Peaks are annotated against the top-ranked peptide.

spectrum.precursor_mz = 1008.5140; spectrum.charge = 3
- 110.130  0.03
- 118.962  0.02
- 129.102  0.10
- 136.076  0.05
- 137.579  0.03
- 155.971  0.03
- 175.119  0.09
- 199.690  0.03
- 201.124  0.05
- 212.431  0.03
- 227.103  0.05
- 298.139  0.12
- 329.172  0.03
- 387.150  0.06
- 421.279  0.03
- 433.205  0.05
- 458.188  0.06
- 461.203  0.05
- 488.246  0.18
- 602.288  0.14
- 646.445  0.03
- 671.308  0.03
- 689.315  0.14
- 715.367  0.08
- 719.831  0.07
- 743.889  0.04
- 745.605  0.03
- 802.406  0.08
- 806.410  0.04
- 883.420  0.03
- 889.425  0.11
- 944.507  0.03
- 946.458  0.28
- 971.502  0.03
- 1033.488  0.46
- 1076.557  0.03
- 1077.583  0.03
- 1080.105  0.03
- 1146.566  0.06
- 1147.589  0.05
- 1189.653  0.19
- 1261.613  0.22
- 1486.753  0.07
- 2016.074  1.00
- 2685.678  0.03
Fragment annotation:
136.076 imm(Y)
175.119 y1
201.124 int. IS
227.103 int. PE
298.139 int. PEA
421.279 int. PPIL
461.203 int. PEAY
488.246 y4
602.288 y5
689.315 int. PEAYLD
715.367 y6
743.889 b15++
802.406 y7
889.425 y8
946.458 y9
1033.488 y10
1076.557 b11
1146.566 y11
1147.589 y22-H2O++
1189.653 b12
1261.613 y12
Possible peptides:
* SGKPIDNGPPILPEAYLDISGSSINPSER: fairly confident
Formula: C132H211N35O46 | Precursor mass error: -1.5 ppm | Explained intensity: 57% | Neutral mass: 3022.520 Da | Peptide ends: one end was not made by the enzyme

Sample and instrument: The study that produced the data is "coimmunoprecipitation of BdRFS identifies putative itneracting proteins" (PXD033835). The sample derives from Brachypodium distachyon. The sample: material: leaf; health: healthy; extract: co-immunoprecipitation eluate, in-gel trypsin digest. Digestion of the proteins employed trypsin. Run on Q Exactive HF. Fragment m/z values are singly charged equivalents where a charge could be assigned, and as recorded otherwise.